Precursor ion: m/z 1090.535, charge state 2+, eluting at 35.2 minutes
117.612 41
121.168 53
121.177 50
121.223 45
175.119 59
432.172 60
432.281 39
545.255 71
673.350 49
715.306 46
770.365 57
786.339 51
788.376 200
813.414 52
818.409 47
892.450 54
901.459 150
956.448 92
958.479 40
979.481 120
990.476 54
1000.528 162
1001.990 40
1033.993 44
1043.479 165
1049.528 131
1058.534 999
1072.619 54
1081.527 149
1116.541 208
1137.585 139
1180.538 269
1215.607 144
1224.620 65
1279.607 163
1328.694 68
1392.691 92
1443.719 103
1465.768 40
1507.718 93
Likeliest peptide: ISGASEKDIVHSGLAYTM[Oxidation]ER
Confidence: 99%
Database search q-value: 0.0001
Protein: Glutamate dehydrogenase 1, mitochondrial (GLUD1, P00367)
Taxon: Homo sapiens
Precursor neutral mass: 2179.055 Da
Order taken from the database: G3-E6, G13-L14, Y16-E19
Ion assignments:
117.612 41 ?
121.168 53 ?
121.177 50 ?
121.223 45 ?
175.119 59 y1
432.172 60 ?
432.281 39 ?
545.255 71 b6
673.350 49 b7
715.306 46 y5
770.365 57 b8-H2O
786.339 51 y6
788.376 200 b8
813.414 52 ?
818.409 47 y14 2+
892.450 54 y8-CH4SO
901.459 150 b9
956.448 92 y8
958.479 40 y18-CH4SO 2+
979.481 120 y9-CH4SO
990.476 54 y18 2+
1000.528 162 b10
1001.990 40 y19-CH4SO 2+
1033.993 44 y19 2+
1043.479 165 y9
1049.528 131 ?
1058.534 999 parent-CH4SO 2+
1072.619 54 ?
1081.527 149 parent-H2O 2+
1116.541 208 y10-CH4SO
1137.585 139 b11
1180.538 269 y10
1215.607 144 y11-CH4SO
1224.620 65 b12
1279.607 163 y11
1328.694 68 y12-CH4SO
1392.691 92 y12
1443.719 103 y13-CH4SO
1465.768 40 b15
1507.718 93 y13

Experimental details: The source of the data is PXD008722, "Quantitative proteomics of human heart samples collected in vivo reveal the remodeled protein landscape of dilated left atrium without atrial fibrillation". The sample derives from Homo sapiens. Cleaved with trypsin. Setup: Q Exactive, HCD.